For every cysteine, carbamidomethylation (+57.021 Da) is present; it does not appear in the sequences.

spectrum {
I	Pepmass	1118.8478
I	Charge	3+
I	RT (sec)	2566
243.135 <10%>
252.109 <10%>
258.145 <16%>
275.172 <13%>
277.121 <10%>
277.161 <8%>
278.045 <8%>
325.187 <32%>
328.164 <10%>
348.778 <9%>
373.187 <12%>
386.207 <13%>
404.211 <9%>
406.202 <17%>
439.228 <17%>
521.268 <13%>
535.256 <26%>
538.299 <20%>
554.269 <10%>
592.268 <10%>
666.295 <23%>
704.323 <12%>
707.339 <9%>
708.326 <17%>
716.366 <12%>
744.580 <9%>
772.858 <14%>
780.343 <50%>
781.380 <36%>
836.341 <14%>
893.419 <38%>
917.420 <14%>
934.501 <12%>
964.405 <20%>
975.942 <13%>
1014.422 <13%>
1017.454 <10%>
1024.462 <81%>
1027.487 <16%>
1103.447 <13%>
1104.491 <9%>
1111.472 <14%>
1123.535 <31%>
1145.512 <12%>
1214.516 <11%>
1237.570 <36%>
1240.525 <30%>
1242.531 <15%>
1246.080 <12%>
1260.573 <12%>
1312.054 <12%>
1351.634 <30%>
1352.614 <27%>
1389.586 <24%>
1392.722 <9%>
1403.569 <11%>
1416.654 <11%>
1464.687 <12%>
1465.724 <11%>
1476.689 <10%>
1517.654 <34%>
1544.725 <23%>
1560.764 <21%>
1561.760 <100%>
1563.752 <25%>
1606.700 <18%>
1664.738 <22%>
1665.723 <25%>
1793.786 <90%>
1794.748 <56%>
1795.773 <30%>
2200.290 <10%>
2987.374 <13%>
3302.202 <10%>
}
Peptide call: FGVSYPEHLDDEQFEPLNNVMLNMMEQK - firm
Modifications: none; Molecular formula: C147H220N36O48S3; Calculated mass: 3353.5043 Da; Precursor error: +5.1 ppm; Matched intensity: 59%; Bonds covered: 20 of 27; Measured neutral mass: 3353.522 Da; Residues the ladder does not order: F1-Y5, L9-D10, L22-N23, Q27-K28
Annotation: 258.145 y2-NH3, 275.172 y2, 325.187 internal PLN, 328.164 internal NNV, 373.187 b4-H2O, 386.207 y3-H2O, 404.211 y3, 439.228 internal PLNN, 535.256 y4, 538.299 internal PLNNV, 554.269 b5, 666.295 y5, 772.858 y13-NH3(2+), 780.343 b7, 781.380 y13(2+), 893.419 y7, 917.420 b8, 1024.462 y8, 1123.535 y9, 1145.512 b10, 1237.570 y10, 1242.531 b11-H2O, 1260.573 b11, 1351.634 y11, 1352.614 y22(2+), 1389.586 b12, 1464.687 y12, 1517.654 b13, 1544.725 y13-NH3, 1561.760 y13, 1664.738 b14, 1793.786 b15

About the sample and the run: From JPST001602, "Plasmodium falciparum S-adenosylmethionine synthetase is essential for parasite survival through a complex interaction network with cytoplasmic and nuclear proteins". Sample conditions: organism: Plasmodium falciparum; strain: NF54; extract: streptavidin pull-down of biotinylated proteins; method: nanoLC-MS/MS Orbitrap Exploris 480 DDA positive mode. The sample was digested using trypsin. How were the ions fragmented? By HCD.